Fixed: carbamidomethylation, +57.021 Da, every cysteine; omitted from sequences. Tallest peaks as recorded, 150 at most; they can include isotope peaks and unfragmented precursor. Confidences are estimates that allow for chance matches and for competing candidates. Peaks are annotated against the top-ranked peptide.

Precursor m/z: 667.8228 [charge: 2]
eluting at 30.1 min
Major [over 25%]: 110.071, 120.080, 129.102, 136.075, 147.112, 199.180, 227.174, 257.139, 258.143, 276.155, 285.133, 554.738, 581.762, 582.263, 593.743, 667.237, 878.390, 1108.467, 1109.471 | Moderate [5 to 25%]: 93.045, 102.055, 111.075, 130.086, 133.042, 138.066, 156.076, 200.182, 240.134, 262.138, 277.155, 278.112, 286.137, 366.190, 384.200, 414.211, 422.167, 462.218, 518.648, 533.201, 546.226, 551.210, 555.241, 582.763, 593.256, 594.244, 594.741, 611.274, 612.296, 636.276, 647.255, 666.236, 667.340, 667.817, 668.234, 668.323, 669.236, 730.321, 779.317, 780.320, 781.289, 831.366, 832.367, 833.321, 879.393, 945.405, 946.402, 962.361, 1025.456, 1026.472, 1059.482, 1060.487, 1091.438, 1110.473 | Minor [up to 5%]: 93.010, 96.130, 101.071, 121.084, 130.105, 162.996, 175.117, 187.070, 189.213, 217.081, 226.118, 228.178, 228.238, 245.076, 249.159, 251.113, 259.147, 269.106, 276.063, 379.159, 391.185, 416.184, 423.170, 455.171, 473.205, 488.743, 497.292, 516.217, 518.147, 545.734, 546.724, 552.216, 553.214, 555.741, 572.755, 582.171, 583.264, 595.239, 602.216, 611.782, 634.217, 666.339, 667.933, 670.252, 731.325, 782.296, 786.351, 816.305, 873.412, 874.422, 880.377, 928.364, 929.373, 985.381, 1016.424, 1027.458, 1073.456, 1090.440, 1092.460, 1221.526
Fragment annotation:
y1+ +K: 147.112
y2+ +E: 276.155
y3+ +D: 391.185
y4+ +A: 462.218
y5+ +M: 593.256
y6+ +H: 730.321
y7+ +T: 831.366
y7++: 416.184
y8+ +N: 945.405
y8++: 473.205
y9+ +Y: 1108.467
y9++: 554.738
y10++ +I: 611.274
b2+ +LI: 227.174
b7+: 873.412
b9+ +AD: 1059.482
y1-H2O+: 129.102
y1-NH3+: 130.086
y2-H2O+: 258.143
y8-NH3+: 928.364
y9-H2O+: 1090.440
y9-NH3+: 1091.438
y9-H2O++: 545.734
y9-NH3++: 546.226
a2+: 199.180
precursor++: 667.817
int AD: 187.070
int DE-CO: 217.081
int DE: 245.076
int IY-CO: 249.159
int HM: 269.106
int IY: 277.155
int YN: 278.112
int YNT: 379.159
int HMAD: 455.171
int YNTH: 516.217
imm E: 102.055
imm H: 110.071
imm Y: 136.075
imm H isotope: 111.075
y1-H2O+ isotope: 130.105
a2+ isotope: 200.182
b2+ isotope: 228.178
y2-H2O+ isotope: 259.147
y9-NH3++ isotope: 546.724
y9++ isotope: 555.241
y9++ 2nd isotope: 555.741
precursor++ isotope: 668.323
y6+ isotope: 731.325
y7+ isotope: 832.367
b7+ isotope: 874.422
y8-NH3+ isotope: 929.373
y8+ isotope: 946.402
b9+ isotope: 1060.487
y9+ isotope: 1109.471
y9+ 2nd isotope: 1110.473
Potential peptides:
* LIYNTHMADEK [99%]
Precursor error: -1.9 ppm; Backbone bonds with an ion: 10 of 10; Residues whose order the peaks leave open: none

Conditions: The analysed material came from Homo sapiens. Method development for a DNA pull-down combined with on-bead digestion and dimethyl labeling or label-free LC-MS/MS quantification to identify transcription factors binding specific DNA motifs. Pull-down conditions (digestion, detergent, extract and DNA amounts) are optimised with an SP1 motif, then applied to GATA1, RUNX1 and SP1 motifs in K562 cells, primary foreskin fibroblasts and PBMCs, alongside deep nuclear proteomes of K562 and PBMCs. Conditions of this sample: strain: K562; treatment: none (nuclear proteome); extract: nuclear extract, FASP digest; method: label-free, SAX fractionation; fraction: SAX pH 5. Proteolytic enzyme: trypsin. These are HCD spectra.